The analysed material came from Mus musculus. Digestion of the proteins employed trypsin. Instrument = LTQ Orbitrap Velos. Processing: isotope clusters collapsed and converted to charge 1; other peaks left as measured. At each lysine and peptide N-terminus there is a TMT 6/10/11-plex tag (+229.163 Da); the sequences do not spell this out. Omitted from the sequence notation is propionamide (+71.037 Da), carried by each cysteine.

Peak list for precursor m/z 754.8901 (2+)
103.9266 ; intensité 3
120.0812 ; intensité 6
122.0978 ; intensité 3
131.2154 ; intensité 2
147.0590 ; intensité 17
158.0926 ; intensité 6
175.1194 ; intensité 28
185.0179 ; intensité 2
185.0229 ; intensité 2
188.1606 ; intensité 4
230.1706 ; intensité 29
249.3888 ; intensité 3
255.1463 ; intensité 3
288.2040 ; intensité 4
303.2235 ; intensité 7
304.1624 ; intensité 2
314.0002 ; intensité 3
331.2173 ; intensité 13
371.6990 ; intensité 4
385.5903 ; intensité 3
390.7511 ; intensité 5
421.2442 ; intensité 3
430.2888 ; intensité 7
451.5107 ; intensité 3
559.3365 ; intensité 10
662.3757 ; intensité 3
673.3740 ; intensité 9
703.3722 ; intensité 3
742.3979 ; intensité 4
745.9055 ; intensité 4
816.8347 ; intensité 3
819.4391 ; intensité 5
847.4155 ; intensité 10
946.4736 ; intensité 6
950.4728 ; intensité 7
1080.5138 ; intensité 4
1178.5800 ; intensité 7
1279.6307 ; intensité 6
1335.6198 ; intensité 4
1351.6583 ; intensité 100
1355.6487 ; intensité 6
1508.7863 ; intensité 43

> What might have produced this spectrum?
TVENCVCTLR
Confidence: confident

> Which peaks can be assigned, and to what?
175.12 is y1 +R, 288.20 is y2 +L, 662.38 is y5 +VCT, 950.47 is y7 +NC, 1178.58 is y9 +VE, 331.22 is b1 +T, 430.29 is b2 +V, 559.34 is b3 +E, 673.37 is b4 +N, 847.42 is b5 +C, 946.47 is b6 +V, 158.09 is y1-NH3, 303.22 is a1, 1508.79 is precursor, 230.17 is whole tag

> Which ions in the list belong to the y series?
y1, y2, y5, y7 and y9.

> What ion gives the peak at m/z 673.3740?
Peak at m/z 673.3740, assigned b4: the first 4 residues (TVEN), charge 1+.

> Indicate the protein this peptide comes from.
Plakophilin-4 (Pkp4, Q68FH0), residues 737 to 746.

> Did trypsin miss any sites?
There are none.